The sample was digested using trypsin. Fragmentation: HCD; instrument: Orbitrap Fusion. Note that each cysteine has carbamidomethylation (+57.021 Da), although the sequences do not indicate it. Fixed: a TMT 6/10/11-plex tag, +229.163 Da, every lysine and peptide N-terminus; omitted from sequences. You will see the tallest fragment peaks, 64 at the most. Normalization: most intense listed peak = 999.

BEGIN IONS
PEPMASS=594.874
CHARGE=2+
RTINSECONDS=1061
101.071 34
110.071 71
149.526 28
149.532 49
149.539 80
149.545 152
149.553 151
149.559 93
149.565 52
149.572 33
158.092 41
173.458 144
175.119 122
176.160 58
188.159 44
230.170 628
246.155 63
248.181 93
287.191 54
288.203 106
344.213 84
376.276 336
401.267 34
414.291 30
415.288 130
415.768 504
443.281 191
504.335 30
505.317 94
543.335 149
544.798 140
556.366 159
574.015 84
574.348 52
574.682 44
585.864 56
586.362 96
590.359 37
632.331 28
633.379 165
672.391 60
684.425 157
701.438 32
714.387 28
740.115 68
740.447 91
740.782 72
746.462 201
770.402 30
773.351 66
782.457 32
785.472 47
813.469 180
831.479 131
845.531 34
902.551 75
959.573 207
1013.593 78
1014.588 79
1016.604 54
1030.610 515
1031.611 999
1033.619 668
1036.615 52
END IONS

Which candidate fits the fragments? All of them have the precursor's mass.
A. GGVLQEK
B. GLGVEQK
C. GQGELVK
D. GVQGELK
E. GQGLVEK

A

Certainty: confident
What each peak is: immonium Q = 101.071, cleaved tag = 230.170, b1 = 287.191, b2 = 344.213, y1 = 376.276, a3 = 415.288, b3 = 443.281, y2 = 505.317, b4 = 556.366, p-H2O++ = 585.864, p-NH3++ = 586.362, y3 = 633.379, b5 = 684.425, y4 = 746.462, a6 = 785.472, b6 = 813.469, y5 = 845.531, y6 = 902.551